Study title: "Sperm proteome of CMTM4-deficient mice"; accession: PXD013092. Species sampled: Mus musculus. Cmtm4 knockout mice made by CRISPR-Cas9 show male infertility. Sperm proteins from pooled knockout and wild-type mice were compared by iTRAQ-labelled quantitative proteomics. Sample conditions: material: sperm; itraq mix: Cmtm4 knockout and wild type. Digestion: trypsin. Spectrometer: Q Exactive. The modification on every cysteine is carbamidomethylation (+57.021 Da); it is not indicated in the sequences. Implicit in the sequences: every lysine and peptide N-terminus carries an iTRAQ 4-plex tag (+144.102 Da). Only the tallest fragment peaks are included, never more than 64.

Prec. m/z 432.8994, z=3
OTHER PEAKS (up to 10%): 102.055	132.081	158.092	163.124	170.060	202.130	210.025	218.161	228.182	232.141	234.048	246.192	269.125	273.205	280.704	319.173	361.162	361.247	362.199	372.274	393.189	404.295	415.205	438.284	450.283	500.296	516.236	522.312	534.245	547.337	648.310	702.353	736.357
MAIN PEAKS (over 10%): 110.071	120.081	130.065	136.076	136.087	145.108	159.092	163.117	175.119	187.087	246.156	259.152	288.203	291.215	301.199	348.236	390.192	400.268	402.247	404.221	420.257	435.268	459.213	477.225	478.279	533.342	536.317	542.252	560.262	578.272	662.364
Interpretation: NMSTWIEK
Assignment confidence: 99%
Mods: only the fixed ones | Monoisotopic mass: 1295.6787 Da | Matched intensity: 45% | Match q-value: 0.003 | Protein match: Cation channel sperm-associated targeting subunit tau (C2cd6, A0A5F8MPU3) | Protein positions: 378-385 | Species: Mus musculus | Measured neutral mass: 1295.676 Da | Stretches of unproven order: none
Annotation:
291.215 y1
159.092 immonium W
420.257 y2
402.247 y2-H2O
560.262 b4-H2O
145.108 intact tag
533.342 y3
259.152 b1
459.213 b3-H2O
390.192 b2
477.225 b3
578.272 b4
273.205 y1-H2O
362.199 a2
102.055 immonium E